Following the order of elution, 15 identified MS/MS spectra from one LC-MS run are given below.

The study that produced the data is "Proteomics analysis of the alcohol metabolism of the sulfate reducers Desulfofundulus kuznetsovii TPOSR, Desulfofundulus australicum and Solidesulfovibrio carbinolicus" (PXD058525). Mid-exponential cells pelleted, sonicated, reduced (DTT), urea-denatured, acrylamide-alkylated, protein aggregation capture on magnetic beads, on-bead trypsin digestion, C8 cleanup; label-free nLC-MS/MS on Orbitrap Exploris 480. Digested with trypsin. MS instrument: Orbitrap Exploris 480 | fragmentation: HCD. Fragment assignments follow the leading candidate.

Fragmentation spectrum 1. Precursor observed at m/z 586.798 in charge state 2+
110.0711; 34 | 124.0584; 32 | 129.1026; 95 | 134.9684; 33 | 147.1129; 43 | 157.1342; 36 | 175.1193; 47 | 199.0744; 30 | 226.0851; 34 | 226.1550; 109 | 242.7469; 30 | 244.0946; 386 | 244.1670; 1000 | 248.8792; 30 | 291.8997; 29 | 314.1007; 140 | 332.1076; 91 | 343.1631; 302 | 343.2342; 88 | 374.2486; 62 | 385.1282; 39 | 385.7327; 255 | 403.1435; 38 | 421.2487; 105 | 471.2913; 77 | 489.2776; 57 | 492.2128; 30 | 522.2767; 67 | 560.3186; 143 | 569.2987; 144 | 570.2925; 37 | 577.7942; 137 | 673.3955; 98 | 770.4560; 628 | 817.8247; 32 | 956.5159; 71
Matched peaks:
175.1193 y1 +R
374.2486 y3 +KA
489.2776 y4 +D
560.3186 y5 +A
673.3955 y6 +L
770.4560 y7 +P
385.7327 y7^2
421.2487 y8^2 +A
956.5159 y9 +D
522.2767 y10^2 +S
332.1076 b3 +ESD
403.1435 b4 +A
199.0744 b2-H2O
314.1007 b3-H2O
385.1282 b4-H2O
577.7942 prec-H2O^2
Peptide: ESDAPLADKAR (probable)
Modified residues: none | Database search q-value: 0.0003

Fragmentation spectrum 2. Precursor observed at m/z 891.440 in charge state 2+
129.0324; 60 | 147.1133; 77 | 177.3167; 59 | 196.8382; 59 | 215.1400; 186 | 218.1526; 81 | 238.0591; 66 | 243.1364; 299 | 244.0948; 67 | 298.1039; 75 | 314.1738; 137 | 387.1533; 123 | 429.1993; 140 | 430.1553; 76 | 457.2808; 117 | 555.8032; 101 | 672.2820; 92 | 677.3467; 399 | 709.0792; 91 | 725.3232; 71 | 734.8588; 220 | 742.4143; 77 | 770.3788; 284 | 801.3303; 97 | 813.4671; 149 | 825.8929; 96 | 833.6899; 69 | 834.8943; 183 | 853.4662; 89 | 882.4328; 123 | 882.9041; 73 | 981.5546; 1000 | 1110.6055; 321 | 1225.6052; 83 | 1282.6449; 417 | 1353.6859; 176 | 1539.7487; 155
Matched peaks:
147.1133 y1 +K
218.1526 y2 +A
457.2808 y5 +PAA
813.4671 y8 +AER
981.5546 y10 +PA
1110.6055 y11 +E
555.8032 y11^2
1282.6449 y13 +GD
1353.6859 y14 +A
677.3467 y14^2
734.8588 y15^2 +D
1539.7487 y16 +A
770.3788 y16^2
834.8943 y17^2 +E
243.1364 b2 +IE
314.1738 b3 +A
429.1993 b4 +D
672.2820 b7 +AGD
801.3303 b8 +E
825.8929 y17-H2O^2
215.1400 a2
882.4328 prec-H2O^2
244.0948 int(DAG)
387.1533 int(EADA)
Peptide: IEADAGDEPAAERPAAAK (confident)
Modified residues: none | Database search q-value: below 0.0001

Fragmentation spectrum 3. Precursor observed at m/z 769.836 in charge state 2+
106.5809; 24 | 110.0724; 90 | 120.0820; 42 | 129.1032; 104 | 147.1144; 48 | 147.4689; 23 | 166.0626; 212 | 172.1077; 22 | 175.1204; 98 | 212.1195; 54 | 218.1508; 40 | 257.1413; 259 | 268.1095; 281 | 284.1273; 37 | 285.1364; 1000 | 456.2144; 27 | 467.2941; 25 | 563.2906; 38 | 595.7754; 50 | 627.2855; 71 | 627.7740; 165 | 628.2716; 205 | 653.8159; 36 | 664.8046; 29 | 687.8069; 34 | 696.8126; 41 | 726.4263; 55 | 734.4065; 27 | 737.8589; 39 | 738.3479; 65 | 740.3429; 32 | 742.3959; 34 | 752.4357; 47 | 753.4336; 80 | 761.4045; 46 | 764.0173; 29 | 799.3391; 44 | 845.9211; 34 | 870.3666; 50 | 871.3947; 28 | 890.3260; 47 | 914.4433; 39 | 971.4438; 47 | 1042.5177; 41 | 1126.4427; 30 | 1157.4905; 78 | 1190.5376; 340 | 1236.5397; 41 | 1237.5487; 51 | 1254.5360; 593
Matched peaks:
147.1144 y1 +K
218.1508 y2 +A
627.2855 y5 +M[Oxidation]DF
799.3391 y7 +GD
870.3666 y8 +A
1157.4905 y11 +GET
1254.5360 y12 +P
627.7740 y12^2
285.1364 b2 +FH
740.3429 b7
129.1032 y1-H2O
563.2906 y5-CH4SO
1190.5376 y12-CH4SO
1236.5397 y12-H2O
595.7754 y12-CH4SO^2
257.1413 a2
284.1273 int(PGE)
456.2144 int(PGETA)
110.0724 immonium H
120.0820 immonium F
628.2716 y12^2 iso1
1237.5487 y12-H2O iso1
Peptide: FHPGETAGDM[Oxidation]DFAK (confident)
Modified residues: oxidation on M10 | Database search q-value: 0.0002

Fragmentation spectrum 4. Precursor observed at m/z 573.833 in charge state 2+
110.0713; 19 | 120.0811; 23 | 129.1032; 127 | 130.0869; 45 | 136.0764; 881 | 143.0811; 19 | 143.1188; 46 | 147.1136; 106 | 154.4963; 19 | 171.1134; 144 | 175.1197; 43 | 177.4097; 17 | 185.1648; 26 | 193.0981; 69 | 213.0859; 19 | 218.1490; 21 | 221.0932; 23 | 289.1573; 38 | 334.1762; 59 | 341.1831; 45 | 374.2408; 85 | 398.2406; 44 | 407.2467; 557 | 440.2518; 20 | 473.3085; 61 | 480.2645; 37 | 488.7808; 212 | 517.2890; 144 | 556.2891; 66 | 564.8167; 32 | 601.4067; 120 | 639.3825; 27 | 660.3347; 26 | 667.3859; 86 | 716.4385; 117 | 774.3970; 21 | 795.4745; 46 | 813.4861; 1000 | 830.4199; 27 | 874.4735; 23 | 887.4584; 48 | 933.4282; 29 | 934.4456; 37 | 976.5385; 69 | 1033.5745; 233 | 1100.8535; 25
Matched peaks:
147.1136 y1 +K
374.2408 y4 +GGL
473.3085 y5 +V
601.4067 y6 +K
716.4385 y7 +D
813.4861 y8 +P
407.2467 y8^2
976.5385 y9 +Y
488.7808 y9^2
1033.5745 y10 +G
517.2890 y10^2
171.1134 b2 +IG
334.1762 b3 +Y
887.4584 b9
129.1032 y1-H2O
130.0869 y1-NH3
795.4745 y8-H2O
398.2406 y8-H2O^2
480.2645 y9-NH3^2
143.1188 a2
564.8167 prec-H2O^2
193.0981 int(GY-CO)
213.0859 int(PD)
221.0932 int(GY)
341.1831 int(PDK)
440.2518 int(PDKV)
136.0764 immonium Y
Peptide: IGYPDKVGGLK (confident)
Modified residues: none | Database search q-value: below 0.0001

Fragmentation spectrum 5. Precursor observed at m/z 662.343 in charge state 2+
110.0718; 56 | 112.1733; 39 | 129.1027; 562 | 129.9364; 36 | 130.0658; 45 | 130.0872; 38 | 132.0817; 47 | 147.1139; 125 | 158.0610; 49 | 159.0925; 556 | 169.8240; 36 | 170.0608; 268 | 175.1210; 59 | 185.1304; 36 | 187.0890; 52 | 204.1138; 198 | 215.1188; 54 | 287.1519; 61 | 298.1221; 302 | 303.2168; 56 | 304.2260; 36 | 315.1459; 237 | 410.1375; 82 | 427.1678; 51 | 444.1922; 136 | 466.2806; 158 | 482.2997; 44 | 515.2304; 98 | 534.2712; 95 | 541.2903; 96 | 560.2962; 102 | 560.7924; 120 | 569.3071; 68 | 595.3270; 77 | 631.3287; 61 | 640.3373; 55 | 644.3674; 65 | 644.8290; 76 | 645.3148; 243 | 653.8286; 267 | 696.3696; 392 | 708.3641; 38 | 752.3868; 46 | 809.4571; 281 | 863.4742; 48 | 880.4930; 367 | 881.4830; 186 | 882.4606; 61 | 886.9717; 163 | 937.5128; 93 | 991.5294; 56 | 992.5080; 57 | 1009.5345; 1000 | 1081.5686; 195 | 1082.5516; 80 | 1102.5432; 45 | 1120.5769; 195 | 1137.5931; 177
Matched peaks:
147.1139 y1 +K
303.2168 y2 +R
466.2806 y3 +Y
595.3270 y4 +E
696.3696 y5 +T
809.4571 y6 +I
880.4930 y7 +A
1009.5345 y8 +E
1137.5931 y9 +Q
569.3071 y9^2
315.1459 b2 +WQ
444.1922 b3 +E
515.2304 b4 +A
129.1027 y1-H2O
130.0872 y1-NH3
863.4742 y7-NH3
991.5294 y8-H2O
992.5080 y8-NH3
1120.5769 y9-NH3
560.2962 y9-H2O^2
560.7924 y9-NH3^2
298.1221 b2-NH3
427.1678 b3-NH3
287.1519 a2
653.8286 prec-NH3^2
185.1304 int(AI)
159.0925 immonium W
Peptide: WQEAITEYRK (confident)
Modified residues: none | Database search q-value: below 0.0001

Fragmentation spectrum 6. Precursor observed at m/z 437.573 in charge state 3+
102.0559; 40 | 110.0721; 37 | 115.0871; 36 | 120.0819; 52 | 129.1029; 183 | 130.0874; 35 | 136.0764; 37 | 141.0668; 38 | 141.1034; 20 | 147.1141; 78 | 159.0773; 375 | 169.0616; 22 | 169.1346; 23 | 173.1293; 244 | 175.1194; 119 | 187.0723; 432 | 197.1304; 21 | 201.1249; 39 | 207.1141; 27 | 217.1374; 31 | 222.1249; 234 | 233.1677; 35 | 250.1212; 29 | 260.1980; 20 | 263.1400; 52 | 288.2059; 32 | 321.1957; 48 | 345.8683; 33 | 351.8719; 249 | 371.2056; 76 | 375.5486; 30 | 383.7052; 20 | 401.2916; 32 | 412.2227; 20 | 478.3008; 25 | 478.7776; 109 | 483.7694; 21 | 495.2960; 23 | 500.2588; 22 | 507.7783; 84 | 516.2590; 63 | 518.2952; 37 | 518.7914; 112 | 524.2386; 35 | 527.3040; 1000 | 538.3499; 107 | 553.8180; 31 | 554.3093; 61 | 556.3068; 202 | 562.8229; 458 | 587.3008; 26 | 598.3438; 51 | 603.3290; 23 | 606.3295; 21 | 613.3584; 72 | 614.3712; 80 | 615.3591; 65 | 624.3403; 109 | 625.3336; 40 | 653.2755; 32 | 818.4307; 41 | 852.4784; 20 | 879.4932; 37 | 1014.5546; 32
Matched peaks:
175.1194 y1 +R
288.2059 y2 +I
401.2916 y3 +L
538.3499 y4 +H
478.7776 y7^2 +FRD
527.3040 y8^2 +P
351.8719 y8^3
562.8229 y9^2 +A
375.5486 y9^3
598.3438 y10^2 +A
187.0723 b2 +DA
518.2952 y8-H2O^2
518.7914 y8-NH3^2
553.8180 y9-H2O^2
554.3093 y9-NH3^2
169.0616 b2-H2O
159.0773 a2
516.2590 int(PFRD)
110.0721 immonium H
120.0819 immonium F
Peptide: DAAPFRDHLIR (confident)
Modified residues: none | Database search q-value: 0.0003

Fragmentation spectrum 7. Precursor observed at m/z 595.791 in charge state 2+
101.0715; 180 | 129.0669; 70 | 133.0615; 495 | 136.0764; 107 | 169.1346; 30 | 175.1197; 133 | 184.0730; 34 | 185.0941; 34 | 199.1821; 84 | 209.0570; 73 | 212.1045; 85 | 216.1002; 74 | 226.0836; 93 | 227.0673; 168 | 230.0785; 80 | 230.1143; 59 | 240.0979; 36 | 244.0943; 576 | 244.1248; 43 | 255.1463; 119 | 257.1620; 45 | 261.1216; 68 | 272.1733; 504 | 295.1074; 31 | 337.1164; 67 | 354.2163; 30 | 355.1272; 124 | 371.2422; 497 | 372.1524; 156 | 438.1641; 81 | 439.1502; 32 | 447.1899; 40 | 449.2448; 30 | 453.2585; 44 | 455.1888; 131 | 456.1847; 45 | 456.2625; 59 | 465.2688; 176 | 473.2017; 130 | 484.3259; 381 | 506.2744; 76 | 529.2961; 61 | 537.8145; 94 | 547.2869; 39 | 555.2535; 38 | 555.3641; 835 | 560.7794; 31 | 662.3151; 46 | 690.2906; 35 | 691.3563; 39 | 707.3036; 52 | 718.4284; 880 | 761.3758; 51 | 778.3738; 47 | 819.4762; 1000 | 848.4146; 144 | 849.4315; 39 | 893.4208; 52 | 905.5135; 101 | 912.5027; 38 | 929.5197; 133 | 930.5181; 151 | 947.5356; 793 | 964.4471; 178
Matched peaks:
175.1197 y1 +R
547.2869 y5
662.3151 y6 +D
761.3758 y7 +V
848.4146 y8 +S
230.0785 b3 +DGG
Peptide: DGGLSVDDGLSR (probable)
Modified residues: none | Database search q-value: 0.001
Looks chimeric with: DQQTYAIVPR [z=2] - b2 244.0943, y2 272.1733, y3 371.2422, b3 372.1524, b4 473.2017, y4 484.3259, y5 555.3641, b6 707.3036, y6 718.4284, y7 819.4762, y8 947.5356

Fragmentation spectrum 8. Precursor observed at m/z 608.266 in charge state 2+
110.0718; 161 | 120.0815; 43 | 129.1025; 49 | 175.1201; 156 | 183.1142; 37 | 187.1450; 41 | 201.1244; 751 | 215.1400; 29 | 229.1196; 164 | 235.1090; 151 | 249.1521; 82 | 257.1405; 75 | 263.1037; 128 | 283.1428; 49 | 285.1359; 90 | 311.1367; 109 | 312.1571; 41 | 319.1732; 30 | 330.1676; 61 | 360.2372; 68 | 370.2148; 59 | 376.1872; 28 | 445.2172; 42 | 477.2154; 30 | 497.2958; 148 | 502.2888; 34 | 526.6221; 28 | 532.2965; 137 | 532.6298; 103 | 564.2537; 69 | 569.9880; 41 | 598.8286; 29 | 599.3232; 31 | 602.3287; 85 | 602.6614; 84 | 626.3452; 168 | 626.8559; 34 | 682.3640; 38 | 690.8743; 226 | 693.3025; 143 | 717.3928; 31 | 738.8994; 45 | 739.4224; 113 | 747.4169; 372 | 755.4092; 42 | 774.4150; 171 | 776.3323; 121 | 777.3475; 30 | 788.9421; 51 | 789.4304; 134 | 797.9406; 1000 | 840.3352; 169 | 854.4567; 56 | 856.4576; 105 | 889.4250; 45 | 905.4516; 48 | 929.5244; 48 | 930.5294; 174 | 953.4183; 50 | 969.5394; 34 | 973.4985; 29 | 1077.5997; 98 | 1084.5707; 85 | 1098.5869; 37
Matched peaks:
175.1201 y1 +R
319.1732 y3 +SG
564.2537 y5 +NM
693.3025 y6 +E
840.3352 y7 +M[Oxidation]
953.4183 y8 +I
477.2154 y8^2
263.1037 b2 +DF
376.1872 b3 +I
776.3323 y7-CH4SO
889.4250 y8-CH4SO
445.2172 y8-CH4SO^2
235.1090 a2
120.0815 immonium F
Peptide: DFIM[Oxidation]ENMSGR (probable)
Modified residues: oxidation on M4 | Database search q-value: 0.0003
Looks chimeric with: DLTIERLQDIEHGKR [z=3] - b2 229.1196, b3 330.1676, y3 360.2372, y4 497.2958, y6 739.4224, b8 969.5394, b9 1084.5707

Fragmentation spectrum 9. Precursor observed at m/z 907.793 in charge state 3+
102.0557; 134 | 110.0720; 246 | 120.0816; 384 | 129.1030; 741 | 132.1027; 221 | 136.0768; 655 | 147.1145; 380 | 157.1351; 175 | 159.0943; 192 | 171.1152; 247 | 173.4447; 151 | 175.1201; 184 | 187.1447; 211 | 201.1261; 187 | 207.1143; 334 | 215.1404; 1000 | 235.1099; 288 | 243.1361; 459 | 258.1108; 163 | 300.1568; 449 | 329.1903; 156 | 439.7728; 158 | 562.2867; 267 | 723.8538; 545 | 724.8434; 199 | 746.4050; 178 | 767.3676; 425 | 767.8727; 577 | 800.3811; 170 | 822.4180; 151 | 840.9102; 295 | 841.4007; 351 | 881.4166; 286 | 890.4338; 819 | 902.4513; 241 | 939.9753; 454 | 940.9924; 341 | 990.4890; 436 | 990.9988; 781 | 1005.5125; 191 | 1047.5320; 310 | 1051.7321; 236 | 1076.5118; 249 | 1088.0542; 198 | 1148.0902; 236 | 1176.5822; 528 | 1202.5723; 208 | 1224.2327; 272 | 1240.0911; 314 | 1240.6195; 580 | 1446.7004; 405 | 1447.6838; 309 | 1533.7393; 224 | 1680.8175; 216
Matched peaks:
147.1145 y1 +K
562.2867 y5
746.4050 y7 +AL
1446.7004 y13
723.8538 y13^2
1533.7393 y14 +S
767.3676 y14^2
1680.8175 y15 +F
840.9102 y15^2
890.4338 y16^2 +V
939.9753 y17^2 +V
990.4890 y18^2 +T
1240.0911 y24^2
243.1361 b2 +LE
300.1568 b3 +G
129.1030 y1-H2O
329.1903 y6-H2O^2
881.4166 y16-H2O^2
215.1404 a2
201.1261 int(TV)
207.1143 int(FS-CO)
235.1099 int(FS)
258.1108 int(EGA)
102.0557 immonium E
120.0816 immonium F
767.8727 y14^2 iso1
990.9988 y18^2 iso1
Peptide: LEGAGSNLTVVFSPDNDKMALATQDK (probable)
Modified residues: none | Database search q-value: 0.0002

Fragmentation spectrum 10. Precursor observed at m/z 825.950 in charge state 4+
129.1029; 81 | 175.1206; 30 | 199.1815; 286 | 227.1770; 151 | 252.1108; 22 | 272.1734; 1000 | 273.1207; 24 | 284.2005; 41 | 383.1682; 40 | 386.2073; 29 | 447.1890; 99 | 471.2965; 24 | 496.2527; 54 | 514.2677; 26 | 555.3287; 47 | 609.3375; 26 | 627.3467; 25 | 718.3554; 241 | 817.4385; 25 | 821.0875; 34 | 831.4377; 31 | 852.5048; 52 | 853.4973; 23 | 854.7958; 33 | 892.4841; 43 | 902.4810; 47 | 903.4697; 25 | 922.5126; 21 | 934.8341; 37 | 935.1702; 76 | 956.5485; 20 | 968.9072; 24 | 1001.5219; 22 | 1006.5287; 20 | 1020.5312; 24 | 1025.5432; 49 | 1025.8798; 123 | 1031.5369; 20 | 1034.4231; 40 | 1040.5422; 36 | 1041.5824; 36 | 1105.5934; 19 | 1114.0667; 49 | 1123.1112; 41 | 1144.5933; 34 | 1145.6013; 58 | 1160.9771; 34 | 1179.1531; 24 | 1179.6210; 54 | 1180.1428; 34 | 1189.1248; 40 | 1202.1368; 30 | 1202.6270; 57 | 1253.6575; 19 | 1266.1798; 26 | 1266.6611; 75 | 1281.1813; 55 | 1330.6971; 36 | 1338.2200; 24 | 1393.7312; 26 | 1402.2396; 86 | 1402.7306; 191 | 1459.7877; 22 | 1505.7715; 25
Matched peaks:
175.1206 y1 +R
272.1734 y2 +P
718.3554 y6
831.4377 y7 +I
902.4810 y8 +A
1144.5933 y10 +NQ
956.5485 y17^2
1041.5824 y19^2 +GL
1123.1112 y20^2 +Y
1281.1813 y23^2 +GQM
934.8341 y26^3 +GAL
1006.5287 y29^3 +SGA
1025.5432 y30^3 +G
227.1770 b2 +IL
284.2005 b3 +G
627.3467 b8
1179.6210 y21-H2O^2
1180.1428 y21-NH3^2
609.3375 b8-H2O
199.1815 a2
273.1207 int(GSGA)
447.1890 int(PAYD)
935.1702 y26^3 iso1
1025.8798 y30^3 iso1
Peptide: ILGSGAGALGQMYGLSRVPTVKNQAIPAYDPR (probable)
Modified residues: none | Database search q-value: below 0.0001

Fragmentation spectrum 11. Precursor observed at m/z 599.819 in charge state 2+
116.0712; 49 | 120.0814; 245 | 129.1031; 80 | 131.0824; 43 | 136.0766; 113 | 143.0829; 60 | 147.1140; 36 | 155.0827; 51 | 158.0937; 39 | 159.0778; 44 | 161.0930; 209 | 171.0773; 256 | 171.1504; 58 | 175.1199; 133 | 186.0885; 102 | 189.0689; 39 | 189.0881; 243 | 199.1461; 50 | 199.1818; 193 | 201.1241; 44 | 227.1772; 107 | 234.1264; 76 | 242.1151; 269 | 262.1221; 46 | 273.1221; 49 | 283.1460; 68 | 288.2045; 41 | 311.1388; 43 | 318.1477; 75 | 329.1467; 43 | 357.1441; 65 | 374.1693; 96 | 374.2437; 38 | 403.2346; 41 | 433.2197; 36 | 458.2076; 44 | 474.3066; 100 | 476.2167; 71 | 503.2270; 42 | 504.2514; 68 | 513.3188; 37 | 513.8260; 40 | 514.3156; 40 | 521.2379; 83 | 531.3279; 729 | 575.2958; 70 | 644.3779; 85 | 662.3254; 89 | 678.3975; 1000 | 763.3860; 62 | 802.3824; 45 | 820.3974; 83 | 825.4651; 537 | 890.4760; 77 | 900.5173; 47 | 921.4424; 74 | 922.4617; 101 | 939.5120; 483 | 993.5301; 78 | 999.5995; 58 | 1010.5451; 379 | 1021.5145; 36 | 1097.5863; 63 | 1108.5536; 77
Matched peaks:
175.1199 y1 +R
288.2045 y2 +L
474.3066 y4 +SV
531.3279 y5 +G
678.3975 y6 +F
825.4651 y7 +F
939.5120 y8 +N
1010.5451 y9 +A
1097.5863 y10 +S
189.0881 b2 +TS
374.1693 b4 +AN
521.2379 b5 +F
158.0937 y1-NH3
513.3188 y5-H2O
993.5301 y9-NH3
171.0773 b2-H2O
242.1151 b3-H2O
357.1441 b4-NH3
503.2270 b5-H2O
161.0930 a2
131.0824 int(SA-CO)
159.0778 int(SA)
186.0885 int(AN)
234.1264 int(NF-CO)
262.1221 int(NF)
273.1221 int(SAN)
120.0814 immonium F
Peptide: TSANFFGSVLR (confident)
Modified residues: none | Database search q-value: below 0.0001
Looks chimeric with: LIFAPGYLTGTSAANSGR [z=3] - b2 227.1772, b3 374.2437, y4 433.2197, y5 504.2514, y6 575.2958, y7 662.3254, y9 820.3974, y10 921.4424

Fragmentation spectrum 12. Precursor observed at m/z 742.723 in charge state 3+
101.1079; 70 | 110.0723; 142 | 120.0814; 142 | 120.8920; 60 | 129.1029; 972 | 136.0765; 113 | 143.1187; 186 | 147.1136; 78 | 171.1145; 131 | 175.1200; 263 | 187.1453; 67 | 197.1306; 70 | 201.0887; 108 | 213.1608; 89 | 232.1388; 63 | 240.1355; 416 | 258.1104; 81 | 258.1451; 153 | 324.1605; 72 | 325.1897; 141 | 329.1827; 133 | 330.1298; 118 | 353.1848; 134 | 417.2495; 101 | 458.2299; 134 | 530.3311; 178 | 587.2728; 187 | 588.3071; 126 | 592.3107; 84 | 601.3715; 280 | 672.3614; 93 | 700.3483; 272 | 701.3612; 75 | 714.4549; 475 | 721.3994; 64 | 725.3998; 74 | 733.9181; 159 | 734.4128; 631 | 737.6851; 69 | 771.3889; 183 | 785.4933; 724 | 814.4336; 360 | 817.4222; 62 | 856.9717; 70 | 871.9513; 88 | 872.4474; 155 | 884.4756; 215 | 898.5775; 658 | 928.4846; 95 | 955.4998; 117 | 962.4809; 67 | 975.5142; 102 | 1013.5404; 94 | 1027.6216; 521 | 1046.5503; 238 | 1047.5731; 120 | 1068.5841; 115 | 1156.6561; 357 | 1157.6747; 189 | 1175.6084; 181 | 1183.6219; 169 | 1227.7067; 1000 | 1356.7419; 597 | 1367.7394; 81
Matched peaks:
175.1200 y1 +R
975.5142 y9
1046.5503 y10 +A
1183.6219 y11 +H
592.3107 y11^2
1367.7394 y13 +AL
814.4336 y15^2 +PY
871.9513 y16^2 +D
928.4846 y17^2 +L
1013.5404 y19^2 +GL
201.0887 b2 +EA
258.1104 b3 +G
353.1848 b4-H2O
817.4222 b16-H2O^2
110.0723 immonium H
136.0765 immonium Y
872.4474 y16^2 iso1
Peptide: EAGLLDPYALHAASLETVAER (confident)
Modified residues: none | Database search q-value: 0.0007
Looks chimeric with: KEAEELALALLER [z=2] - b2 258.1451, b3 329.1827, y3 417.2495, b4 458.2299, y4 530.3311, b5 587.2728, y5 601.3715, y6 714.4549, b7 771.3889, y7 785.4933, b8 884.4756, y8 898.5775, y9 1027.6216, y11 1227.7067, y12 1356.7419

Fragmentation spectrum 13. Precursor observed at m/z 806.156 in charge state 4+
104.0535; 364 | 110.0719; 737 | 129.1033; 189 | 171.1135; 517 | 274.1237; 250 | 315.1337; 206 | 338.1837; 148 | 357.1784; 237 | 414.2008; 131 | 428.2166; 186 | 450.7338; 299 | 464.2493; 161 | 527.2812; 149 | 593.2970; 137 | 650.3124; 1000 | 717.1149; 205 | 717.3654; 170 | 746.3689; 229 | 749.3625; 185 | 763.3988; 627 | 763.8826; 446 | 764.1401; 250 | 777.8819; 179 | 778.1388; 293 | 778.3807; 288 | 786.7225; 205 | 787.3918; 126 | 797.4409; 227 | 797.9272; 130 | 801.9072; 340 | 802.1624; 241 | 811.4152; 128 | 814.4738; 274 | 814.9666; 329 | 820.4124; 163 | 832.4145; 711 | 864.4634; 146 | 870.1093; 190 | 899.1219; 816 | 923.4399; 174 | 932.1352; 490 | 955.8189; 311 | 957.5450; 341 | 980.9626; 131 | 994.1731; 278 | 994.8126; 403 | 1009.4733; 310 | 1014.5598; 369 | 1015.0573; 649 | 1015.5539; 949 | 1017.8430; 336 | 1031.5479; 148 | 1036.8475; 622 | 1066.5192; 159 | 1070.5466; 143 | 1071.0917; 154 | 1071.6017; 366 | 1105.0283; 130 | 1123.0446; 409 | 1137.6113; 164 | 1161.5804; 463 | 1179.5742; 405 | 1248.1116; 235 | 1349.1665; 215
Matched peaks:
464.2493 y4
593.2970 y5 +E
650.3124 y6 +G
763.3988 y7 +L
450.7338 y8^2 +H
923.4399 y16^2
980.9626 y17^2 +D
1009.4733 y18^2 +G
1123.0446 y20^2 +NL
1179.5742 y21^2 +I
786.7225 y21^3
1248.1116 y22^2 +H
832.4145 y22^3
870.1093 y23^3 +L
899.1219 y24^3 +S
932.1352 y25^3 +V
955.8189 y26^3 +A
994.1731 y27^3 +D
1017.8430 y28^3 +A
1036.8475 y29^3 +G
777.8819 y29^4
171.1135 b2 +LG
357.1784 b4 +AD
428.2166 b5 +A
527.2812 b6 +V
864.4634 b9 +SLH
1161.5804 b22^2
820.4124 b23^3 +H
746.3689 y7-NH3
801.9072 prec-NH3^4
315.1337 int(GADA)
338.1837 int(SLH)
104.0535 immonium M
110.0719 immonium H
778.1388 y29^4 iso1
802.1624 prec-NH3^4 iso1
Peptide: LGADAVSLHINLGDETERDMLAHLGETTSR (confident)
Modified residues: none | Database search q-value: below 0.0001

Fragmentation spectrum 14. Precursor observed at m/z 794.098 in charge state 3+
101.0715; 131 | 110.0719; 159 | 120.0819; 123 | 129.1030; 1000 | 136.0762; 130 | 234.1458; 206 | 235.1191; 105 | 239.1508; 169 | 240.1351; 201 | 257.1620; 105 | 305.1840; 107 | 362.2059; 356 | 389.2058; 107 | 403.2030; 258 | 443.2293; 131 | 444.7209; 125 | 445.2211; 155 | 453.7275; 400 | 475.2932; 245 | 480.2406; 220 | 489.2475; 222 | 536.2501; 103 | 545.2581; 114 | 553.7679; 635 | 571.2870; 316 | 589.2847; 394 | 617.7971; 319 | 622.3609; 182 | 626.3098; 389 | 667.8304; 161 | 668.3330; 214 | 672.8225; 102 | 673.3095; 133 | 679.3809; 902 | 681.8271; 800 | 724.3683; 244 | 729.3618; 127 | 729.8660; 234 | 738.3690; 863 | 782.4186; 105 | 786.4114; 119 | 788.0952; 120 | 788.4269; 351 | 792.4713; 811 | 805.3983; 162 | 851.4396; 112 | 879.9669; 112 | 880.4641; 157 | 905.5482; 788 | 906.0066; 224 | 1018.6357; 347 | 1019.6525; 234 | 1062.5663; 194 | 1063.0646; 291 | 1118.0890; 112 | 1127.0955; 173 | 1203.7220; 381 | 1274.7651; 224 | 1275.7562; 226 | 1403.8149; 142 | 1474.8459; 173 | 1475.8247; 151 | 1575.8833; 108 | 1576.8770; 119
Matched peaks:
234.1458 y2 +SK
305.1840 y3 +A
362.2059 y4 +G
475.2932 y5 +L
622.3609 y6 +F
679.3809 y7 +G
792.4713 y8 +L
905.5482 y9 +I
1018.6357 y10 +L
1203.7220 y12 +GQ
1274.7651 y13 +A
1474.8459 y15 +AE
1575.8833 y16 +T
1062.5663 y22^2
257.1620 b2 +KQ
443.2293 b4 +AD
571.2870 b6 +GA
668.3330 b7 +P
805.3983 b8 +H
403.2030 b8^2
453.7275 b9^2 +T
489.2475 b10^2 +A
553.7679 b11^2 +E
589.2847 b12^2 +A
617.7971 b13^2 +G
681.8271 b14^2 +Q
738.3690 b15^2 +L
879.9669 b18^2 +ILG
129.1030 y1-H2O
1118.0890 y23-NH3^2
239.1508 b2-H2O
240.1351 b2-NH3
444.7209 b9-H2O^2
480.2406 b10-H2O^2
545.2581 b11-NH3^2
672.8225 b14-H2O^2
673.3095 b14-NH3^2
729.3618 b15-H2O^2
729.8660 b15-NH3^2
788.0952 prec-H2O^3
788.4269 prec-NH3^3
235.1191 int(PH)
536.2501 int(PHTAE)
101.0715 immonium Q
110.0719 immonium H
120.0819 immonium F
880.4641 b18^2 iso1
1063.0646 y22^2 iso1
1576.8770 y16 iso1
Peptide: KQADGAPHTAEAGQLILGFLGASK (confident)
Modified residues: none | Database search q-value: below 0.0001

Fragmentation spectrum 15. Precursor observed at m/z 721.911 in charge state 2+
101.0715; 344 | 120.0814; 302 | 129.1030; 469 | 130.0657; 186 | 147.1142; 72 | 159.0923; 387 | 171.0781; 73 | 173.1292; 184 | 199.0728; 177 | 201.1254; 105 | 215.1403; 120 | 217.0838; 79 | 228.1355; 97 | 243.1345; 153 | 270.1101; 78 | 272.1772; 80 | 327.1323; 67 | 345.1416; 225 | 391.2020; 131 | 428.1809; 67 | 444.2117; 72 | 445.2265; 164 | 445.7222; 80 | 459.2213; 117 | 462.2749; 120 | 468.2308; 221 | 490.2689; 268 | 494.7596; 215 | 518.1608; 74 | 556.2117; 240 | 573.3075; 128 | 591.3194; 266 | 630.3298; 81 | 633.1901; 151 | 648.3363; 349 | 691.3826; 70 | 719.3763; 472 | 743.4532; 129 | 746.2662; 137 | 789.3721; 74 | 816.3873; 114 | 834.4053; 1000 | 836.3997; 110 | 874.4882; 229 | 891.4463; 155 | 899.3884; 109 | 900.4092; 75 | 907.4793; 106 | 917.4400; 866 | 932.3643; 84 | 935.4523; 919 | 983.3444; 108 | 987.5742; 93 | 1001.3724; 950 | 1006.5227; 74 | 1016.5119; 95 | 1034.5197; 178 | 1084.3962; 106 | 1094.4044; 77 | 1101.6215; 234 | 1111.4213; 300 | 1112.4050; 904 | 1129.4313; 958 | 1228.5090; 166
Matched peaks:
743.4532 y6
874.4882 y7 +M
987.5742 y8 +L
1101.6215 y9 +N
243.1345 b2 +EL
215.1403 a2
Peptide: ELVNLMENIIVR (probable)
Modified residues: none | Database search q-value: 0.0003